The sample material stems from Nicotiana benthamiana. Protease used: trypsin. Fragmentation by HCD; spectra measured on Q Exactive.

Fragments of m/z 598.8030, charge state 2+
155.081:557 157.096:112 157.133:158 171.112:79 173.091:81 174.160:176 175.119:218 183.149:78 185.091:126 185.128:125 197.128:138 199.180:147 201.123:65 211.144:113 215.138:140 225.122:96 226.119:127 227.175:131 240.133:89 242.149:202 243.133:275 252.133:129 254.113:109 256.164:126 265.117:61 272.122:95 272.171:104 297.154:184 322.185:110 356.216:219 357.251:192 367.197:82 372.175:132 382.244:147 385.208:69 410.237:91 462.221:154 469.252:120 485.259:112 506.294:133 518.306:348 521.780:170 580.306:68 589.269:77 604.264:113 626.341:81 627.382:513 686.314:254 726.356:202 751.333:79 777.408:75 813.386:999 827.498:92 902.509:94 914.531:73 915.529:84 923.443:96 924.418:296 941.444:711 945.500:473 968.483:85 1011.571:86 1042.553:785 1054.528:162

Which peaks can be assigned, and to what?
175.119 (y1+) | 322.185 (y2+) | 469.252 (y3+) | 726.356 (y5+) | 813.386 (y6+) | 941.444 (y7+) | 1054.528 (y8+) | 256.164 (b3+) | 923.443 (y7-H2O+) | 924.418 (y7-NH3+) | 462.221 (y7-H2O++) | 367.197 (b4-NH3+)

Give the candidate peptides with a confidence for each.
{"AAIQSQEFFR": "90%"}